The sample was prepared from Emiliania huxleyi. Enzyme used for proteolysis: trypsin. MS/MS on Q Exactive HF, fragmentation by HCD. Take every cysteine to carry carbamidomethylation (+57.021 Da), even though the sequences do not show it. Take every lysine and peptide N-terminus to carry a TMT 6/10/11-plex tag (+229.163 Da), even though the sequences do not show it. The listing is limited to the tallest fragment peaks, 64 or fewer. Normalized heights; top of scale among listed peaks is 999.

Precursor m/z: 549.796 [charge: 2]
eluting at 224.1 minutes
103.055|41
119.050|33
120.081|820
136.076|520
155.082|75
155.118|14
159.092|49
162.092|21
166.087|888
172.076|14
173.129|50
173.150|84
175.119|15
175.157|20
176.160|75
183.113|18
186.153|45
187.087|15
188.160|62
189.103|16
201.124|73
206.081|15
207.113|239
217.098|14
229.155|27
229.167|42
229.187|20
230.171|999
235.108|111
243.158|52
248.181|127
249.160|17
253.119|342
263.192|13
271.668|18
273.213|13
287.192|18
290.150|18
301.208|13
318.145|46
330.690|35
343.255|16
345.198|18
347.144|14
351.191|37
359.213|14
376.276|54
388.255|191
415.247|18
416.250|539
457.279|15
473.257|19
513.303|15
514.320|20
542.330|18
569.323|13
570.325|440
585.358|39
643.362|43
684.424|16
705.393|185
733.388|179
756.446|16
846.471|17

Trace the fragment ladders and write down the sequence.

Precursor m/z 549.796, charge 2+, neutral mass 1097.577 Da.

b ions: N-terminus first, starting mass one proton (1.007):
b1 416.250: +415.243 = W with the terminal +229.16
b2 513.303: +97.053 = P
b3 570.325: +57.022 = G
b4 733.388: +163.063 = Y
b5 846.471: +113.083 = L/I
Last b ion to whole peptide (MH+, less water): 234.10 = a gap (could be A + Y, or F + S, or H + P, in either order)

Partial sequence: WPGYL{234.10}. I and L are not distinguished.

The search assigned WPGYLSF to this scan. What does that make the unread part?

The gap of 234.10 is SF, calculated 234.100.
Whole peptide: calculated 1097.575 Da, measured 1097.577.

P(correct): 95%
Matched peaks:
- imm F, 120.081
- imm Y, 136.076
- internal-PG, 155.082
- imm W, 159.092
- y1, 166.087
- internal-LS-CO, 173.129
- internal-LS-H2O, 183.113
- internal-LS, 201.124
- cleaved tag, 230.171
- y2-H2O, 235.108
- y2, 253.119
- internal-PGY, 318.145
- a1, 388.255
- b1, 416.250
- b2, 513.303
- a3, 542.330
- b3, 570.325
- a4, 705.393
- b4, 733.388
- b5, 846.471